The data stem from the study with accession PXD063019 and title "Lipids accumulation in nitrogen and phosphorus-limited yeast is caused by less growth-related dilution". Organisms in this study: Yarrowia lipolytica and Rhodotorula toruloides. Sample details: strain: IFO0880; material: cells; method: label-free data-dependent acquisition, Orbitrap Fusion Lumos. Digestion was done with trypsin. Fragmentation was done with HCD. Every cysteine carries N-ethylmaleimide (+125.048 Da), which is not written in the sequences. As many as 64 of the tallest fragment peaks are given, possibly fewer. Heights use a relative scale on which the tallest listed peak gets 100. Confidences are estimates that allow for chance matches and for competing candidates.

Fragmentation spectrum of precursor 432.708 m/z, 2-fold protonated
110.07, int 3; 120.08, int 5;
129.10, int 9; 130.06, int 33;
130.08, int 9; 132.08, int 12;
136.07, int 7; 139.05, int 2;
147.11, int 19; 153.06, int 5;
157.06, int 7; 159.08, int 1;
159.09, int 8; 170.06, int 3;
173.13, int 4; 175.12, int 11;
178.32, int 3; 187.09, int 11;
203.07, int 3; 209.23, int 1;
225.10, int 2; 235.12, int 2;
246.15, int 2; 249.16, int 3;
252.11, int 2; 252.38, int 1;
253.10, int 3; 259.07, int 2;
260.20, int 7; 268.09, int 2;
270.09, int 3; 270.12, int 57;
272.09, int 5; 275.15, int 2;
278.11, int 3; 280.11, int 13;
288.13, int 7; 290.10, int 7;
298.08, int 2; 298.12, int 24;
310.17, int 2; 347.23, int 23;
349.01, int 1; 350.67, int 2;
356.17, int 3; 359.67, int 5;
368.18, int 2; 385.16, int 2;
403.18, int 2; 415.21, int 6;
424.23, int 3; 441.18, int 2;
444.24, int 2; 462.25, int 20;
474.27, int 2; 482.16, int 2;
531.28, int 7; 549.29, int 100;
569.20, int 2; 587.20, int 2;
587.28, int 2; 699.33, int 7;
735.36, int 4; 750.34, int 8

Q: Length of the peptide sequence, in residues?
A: Peptide length = 7 residues.

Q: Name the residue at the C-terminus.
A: Lysine, symbol K.

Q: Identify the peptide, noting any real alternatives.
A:
1) EWSDSLK, probability 0.99

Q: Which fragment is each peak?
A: y1-H2O (129.10); y1-NH3 (130.08); y1 (147.11); immonium W (159.09); internal-SD (203.07); y2 (260.20); internal-SDS-H2O (272.09); y5 2+ (275.15); a2 (288.13); internal-SDS (290.10); b2-H2O (298.12); y3 (347.23); y6-NH3 2+ (359.67); y6 2+ (368.18); y4-H2O (444.24); y4 (462.25); y5-H2O (531.28); y5 (549.29); y6 (735.36)

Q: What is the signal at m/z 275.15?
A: Assignment for m/z 275.15: y5 2+, i.e. the last 5 residues (SDSLK), charge 2+.

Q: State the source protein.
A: [histone H3]-trimethyl-L-lysine(9) demethylase (FGENESH: predicted gene_4.59, A0A0K3CCW9, Rhodotorula toruloides), residues 249 to 255; it is shared, with other genes numbering 1.